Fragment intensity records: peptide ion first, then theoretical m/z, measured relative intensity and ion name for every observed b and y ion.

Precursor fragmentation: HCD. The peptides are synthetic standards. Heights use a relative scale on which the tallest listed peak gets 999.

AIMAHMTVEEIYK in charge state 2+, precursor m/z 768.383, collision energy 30
[147.113,549] y1+
[185.128,450] b2+
[310.176,859] y2+
[316.169,460] b3+
[387.206,100] b4+
[423.260,170] y3+
[524.265,470] b5+
[552.303,230] y4+
[575.284,999] y9++
[610.803,350] y10++
[655.305,380] b6+
[676.323,889] y11++
[681.345,160] y5+
[732.865,100] y12++
[756.353,180] b7+
[780.414,200] y6+
[855.422,90] b8+
[881.461,589] y7+
[984.464,250] b9+
[1012.502,919] y8+
[1113.507,809] b10+
[1149.561,749] y9+
[1220.598,370] y10+
[1226.591,470] b11+
[1351.638,220] y11+
[1389.654,180] b12+

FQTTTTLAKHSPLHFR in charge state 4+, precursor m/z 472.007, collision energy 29
[175.119,90] y1+
[230.127,130] y3++
[276.134,529] b2+
[286.669,20] y4++
[298.496,30] y7+++
[322.187,180] y2+
[335.195,280] y5++
[364.874,30] y9+++
[377.182,40] b3+
[378.711,200] y6++
[402.568,30] y10+++
[436.251,100] y11+++
[447.241,380] y7++
[459.246,539] y3+
[469.933,190] y12+++
[503.616,170] y13+++
[511.288,220] y8++
[537.298,190] y14+++
[546.807,370] y9++
[572.330,120] y4+
[603.349,380] y10++
[653.873,589] y11++
[669.383,829] y5+
[704.396,999] y12++
[754.920,280] y13++
[756.415,659] y6+
[805.444,30] y14++
[893.474,480] y7+
[1021.569,30] y8+
[1092.606,70] y9+

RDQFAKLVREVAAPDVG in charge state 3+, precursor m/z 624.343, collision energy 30
[175.108,80] y2+
[272.135,20] b2+
[387.187,80] y4+
[430.243,10] b7++
[458.225,10] y5+
[618.299,20] b5+
[622.349,10] b10++
[671.883,30] b11++
[707.402,120] b12++
[742.920,569] b13++
[848.960,999] b15++

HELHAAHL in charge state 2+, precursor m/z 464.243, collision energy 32
[267.109,609] b2+
[269.161,999] y2+
[340.198,260] y3+
[380.193,380] b3+
[398.696,390] b7++
[411.235,240] y4+
[517.252,240] b4+
[548.294,200] y5+
[588.289,310] b5+
[659.326,859] b6+
[661.378,380] y6+

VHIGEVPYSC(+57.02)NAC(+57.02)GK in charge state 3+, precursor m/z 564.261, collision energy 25
[204.134,60] y2+
[237.135,90] b2+
[318.179,30] b6++
[350.219,50] b3+
[355.141,70] y6++
[364.165,60] y3+
[366.706,310] b7++
[398.657,200] y7++
[435.202,60] y4+
[448.237,50] b8++
[491.753,50] b9++
[528.716,859] y9++
[536.283,200] b5+
[549.245,160] y5+
[578.250,20] y10++
[635.351,999] b6+
[664.309,40] b12++
[709.276,230] y6+
[732.404,50] b7+
[796.308,669] y7+
[895.467,130] b8+
[959.371,210] y8+
[1056.424,120] y9+

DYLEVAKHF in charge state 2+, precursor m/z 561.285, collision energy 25
[166.086,519] y1+
[279.098,949] b2+
[303.145,340] y2+
[365.698,30] y6++
[392.182,350] b3+
[422.240,699] y7++
[431.240,110] y3+
[478.745,240] b8++
[502.277,370] y4+
[503.771,250] y8++
[521.224,270] b4+
[601.346,589] y5+
[620.293,100] b5+
[691.330,90] b6+
[730.388,999] y6+
[843.472,689] y7+

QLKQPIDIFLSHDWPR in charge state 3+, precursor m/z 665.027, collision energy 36
[175.119,310] y1+
[242.150,100] b2+
[272.172,310] y2+
[355.672,190] y5++
[370.245,130] b3+
[399.188,160] y6++
[458.251,999] y3+
[498.303,60] b4+
[529.264,100] y8++
[573.278,310] y4+
[585.806,40] y9++
[643.320,100] y10++
[699.862,40] y11++
[710.337,380] y5+
[748.388,110] y12++
[797.369,969] y6+
[823.467,50] b7+
[910.453,589] y7+
[1057.521,500] y8+
[1170.605,140] y9+
[1285.632,180] y10+
[1398.716,40] y11+

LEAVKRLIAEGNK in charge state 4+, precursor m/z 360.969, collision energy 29
[147.113,852] y1+
[243.134,558] b2+
[261.156,206] y2+
[314.171,147] b3+
[318.177,999] y3+
[349.221,88] b6++
[376.568,206] y10+++
[394.240,118] b11+++
[400.247,793] y11+++
[405.763,59] b7++
[432.254,88] b12+++
[443.261,852] y12+++
[447.220,500] y4+
[450.767,323] y8++
[462.305,59] b8++
[514.814,911] y9++
[518.257,617] y5+
[564.348,558] y10++
[590.856,59] b11++
[599.867,235] y11++
[631.341,59] y6+
[697.436,59] b6+
[810.520,147] b7+

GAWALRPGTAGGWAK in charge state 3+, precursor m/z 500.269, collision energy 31
[129.066,60] b2+
[147.113,120] y1+
[218.150,100] y2+
[315.145,70] b3+
[386.182,30] b4+
[422.719,50] y9++
[500.770,190] y10++
[518.272,50] y5+
[557.312,480] y11++
[589.309,20] y6+
[592.830,999] y12++
[685.870,390] y13++
[844.431,90] y9+
[1038.548,40] b11+